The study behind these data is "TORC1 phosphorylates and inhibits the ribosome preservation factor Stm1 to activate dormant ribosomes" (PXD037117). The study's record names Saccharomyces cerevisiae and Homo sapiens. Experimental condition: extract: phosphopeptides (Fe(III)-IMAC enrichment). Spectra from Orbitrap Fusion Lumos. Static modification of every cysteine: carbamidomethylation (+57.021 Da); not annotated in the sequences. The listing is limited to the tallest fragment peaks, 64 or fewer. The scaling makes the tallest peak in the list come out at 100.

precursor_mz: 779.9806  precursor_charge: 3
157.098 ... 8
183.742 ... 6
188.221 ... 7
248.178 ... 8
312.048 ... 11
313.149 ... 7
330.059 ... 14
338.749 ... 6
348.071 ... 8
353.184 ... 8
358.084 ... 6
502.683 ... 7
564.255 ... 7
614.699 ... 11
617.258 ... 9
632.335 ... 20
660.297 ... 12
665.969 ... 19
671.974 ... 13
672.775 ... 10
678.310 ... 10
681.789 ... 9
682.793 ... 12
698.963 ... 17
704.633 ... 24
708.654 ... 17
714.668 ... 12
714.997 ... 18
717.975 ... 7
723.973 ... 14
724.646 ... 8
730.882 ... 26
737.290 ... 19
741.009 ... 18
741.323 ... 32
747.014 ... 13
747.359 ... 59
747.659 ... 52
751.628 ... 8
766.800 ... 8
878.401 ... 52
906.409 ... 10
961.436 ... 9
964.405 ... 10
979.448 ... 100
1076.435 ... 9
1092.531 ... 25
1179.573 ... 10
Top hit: none found
Observed mass: 2336.920 Da